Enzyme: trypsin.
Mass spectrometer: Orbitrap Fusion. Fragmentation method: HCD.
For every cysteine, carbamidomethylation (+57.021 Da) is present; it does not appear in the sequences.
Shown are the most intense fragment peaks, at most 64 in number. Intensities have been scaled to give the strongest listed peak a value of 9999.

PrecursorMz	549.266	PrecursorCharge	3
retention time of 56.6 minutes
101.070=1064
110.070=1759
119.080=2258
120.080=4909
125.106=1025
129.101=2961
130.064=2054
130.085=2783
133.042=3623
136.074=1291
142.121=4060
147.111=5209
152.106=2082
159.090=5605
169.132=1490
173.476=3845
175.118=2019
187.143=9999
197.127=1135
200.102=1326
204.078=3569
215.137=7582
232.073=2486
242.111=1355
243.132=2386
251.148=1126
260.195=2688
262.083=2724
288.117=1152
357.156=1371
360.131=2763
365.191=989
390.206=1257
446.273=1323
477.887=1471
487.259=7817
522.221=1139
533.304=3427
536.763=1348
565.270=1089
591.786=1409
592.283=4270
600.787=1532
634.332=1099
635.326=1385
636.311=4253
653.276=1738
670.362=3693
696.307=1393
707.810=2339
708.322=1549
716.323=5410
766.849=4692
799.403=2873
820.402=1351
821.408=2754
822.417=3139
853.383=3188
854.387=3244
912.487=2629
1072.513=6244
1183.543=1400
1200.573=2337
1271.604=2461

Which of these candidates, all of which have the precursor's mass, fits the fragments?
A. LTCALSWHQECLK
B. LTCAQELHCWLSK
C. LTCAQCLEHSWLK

Candidate C: LTCAQCLEHSWLK. Matched b and y fragment ions: 9 for A, 11 for B and 16 for C.

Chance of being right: 99%
Assigned peaks:
147.11	y1 +K
260.20	y2 +L
446.27	y3 +W
533.30	y4 +S
670.36	y5 +H
799.40	y6 +E
912.49	y7 +L
1072.51	y8 +C
536.76	y8²⁺
1200.57	y9 +Q
600.79	y9²⁺
1271.60	y10 +A
636.31	y10²⁺
716.32	y11²⁺ +C
477.89	y11³⁺
766.85	y12²⁺ +T
215.14	b2 +LT
129.10	y1-H2O
130.09	y1-NH3
1183.54	y9-NH3
591.79	y9-H2O²⁺
592.28	y9-NH3²⁺
707.81	y11-NH3²⁺
197.13	b2-H2O
357.16	b3-H2O
187.14	a2
200.10	internal AQ
204.08	internal CA-CO
232.07	internal CA
243.13	internal LE
262.08	internal TC
360.13	internal CAQ
101.07	immonium Q
110.07	immonium H
133.04	immonium C(cam)
159.09	immonium W